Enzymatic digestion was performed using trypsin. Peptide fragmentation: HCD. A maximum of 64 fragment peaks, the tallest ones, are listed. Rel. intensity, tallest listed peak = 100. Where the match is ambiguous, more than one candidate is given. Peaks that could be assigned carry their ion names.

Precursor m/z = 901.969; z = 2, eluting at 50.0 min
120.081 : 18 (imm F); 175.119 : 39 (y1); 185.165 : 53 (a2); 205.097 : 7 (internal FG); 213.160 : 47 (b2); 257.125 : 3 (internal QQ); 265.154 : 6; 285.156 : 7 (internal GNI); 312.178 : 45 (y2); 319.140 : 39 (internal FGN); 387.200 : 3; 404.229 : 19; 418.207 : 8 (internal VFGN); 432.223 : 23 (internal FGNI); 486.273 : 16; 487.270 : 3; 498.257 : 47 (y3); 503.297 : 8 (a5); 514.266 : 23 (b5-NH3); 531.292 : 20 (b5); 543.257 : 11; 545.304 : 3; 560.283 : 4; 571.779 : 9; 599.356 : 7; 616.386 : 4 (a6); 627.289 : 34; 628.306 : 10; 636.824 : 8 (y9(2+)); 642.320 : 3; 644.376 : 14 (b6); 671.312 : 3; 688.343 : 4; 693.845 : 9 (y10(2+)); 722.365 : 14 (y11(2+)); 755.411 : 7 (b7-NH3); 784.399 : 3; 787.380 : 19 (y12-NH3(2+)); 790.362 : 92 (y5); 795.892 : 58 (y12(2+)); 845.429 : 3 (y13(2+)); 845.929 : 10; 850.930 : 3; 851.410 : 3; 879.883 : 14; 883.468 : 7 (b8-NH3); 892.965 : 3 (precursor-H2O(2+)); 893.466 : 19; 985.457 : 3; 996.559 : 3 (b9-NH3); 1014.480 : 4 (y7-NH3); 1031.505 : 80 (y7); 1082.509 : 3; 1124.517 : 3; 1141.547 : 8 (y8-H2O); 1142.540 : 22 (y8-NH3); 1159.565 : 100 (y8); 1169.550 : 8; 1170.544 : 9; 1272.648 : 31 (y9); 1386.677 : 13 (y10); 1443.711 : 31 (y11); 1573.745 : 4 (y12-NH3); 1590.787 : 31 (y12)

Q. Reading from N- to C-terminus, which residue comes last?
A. R, arginine.

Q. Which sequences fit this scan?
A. IVFGNIQQIYEWHR - 99%

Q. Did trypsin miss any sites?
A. There are none.

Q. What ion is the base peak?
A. m/z 1159.565 is identified as y8, representing the last 8 residues (QQIYEWHR), charge 1+.

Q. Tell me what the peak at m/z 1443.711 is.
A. m/z 1443.711 is y11: the last 11 residues (GNIQQIYEWHR), charge 1+.

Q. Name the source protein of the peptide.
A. Rho guanine nucleotide exchange factor 25 (ARHGEF25, Q86VW2), residues 205 to 218.